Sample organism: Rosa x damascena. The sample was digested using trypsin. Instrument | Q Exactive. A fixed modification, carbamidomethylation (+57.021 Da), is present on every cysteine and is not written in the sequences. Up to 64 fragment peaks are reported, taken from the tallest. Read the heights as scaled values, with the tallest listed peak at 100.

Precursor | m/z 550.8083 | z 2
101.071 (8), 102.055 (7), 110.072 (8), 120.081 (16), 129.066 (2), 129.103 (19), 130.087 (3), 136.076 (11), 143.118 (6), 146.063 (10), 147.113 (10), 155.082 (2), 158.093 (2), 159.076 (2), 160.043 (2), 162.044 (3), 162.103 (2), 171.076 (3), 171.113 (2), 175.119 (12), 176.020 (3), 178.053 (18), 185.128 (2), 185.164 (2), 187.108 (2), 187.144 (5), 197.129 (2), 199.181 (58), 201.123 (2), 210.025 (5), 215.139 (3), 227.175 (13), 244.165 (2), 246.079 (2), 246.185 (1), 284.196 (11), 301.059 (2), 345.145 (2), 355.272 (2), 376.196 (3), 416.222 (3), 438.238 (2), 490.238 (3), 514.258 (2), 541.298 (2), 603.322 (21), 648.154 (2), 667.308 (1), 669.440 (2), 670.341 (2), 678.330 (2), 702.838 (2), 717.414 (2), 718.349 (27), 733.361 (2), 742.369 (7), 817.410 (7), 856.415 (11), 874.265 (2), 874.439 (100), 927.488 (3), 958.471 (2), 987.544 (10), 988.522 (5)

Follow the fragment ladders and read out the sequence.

A neutral mass of 1099.602 Da follows from the precursor at m/z 550.8083 with charge 2+.

y-ion series, C-terminus onward, starting at 19.018 (water plus a proton):
y1 175.119: +156.101 = R
y3 376.196: +201.077 = a gap, perhaps N + S
y4 490.238: +114.042 = N
y5 603.322: +113.084 = L/I
y6 718.349: +115.027 = D
y7 817.410: +99.061 = V
y8 874.439: +57.029 = G
Last y ion to whole peptide (MH+): 226.17 = a gap consistent with L/I + L/I

b series | from N-terminus | start H+ (1.007):
b2 227.175: +226.168 = a gap consistent with L/I + L/I
b3 284.196: +57.021 = G

Combined: (226.168 Da)GVDLN(201.077 Da)R. These steps give only the mass of each gap. Mass does not tell L from I, so L stands for either.

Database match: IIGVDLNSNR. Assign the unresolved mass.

II weighs 226.168, for the gap of 226.168.
SN weighs 201.075, for the gap of 201.077.
The whole peptide comes to 1099.599 Da, against 1099.602 measured.

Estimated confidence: 99%
Fragment matches:
internal-IG-CO	143.118
y1-NH3+	158.093
internal-IG	171.113
y1+	175.119
a2+	199.181
b2+	227.175
b3+	284.196
y3+	376.196
y4+	490.238
y5+	603.322
y6+	718.349
y7+	817.410
y8+	874.439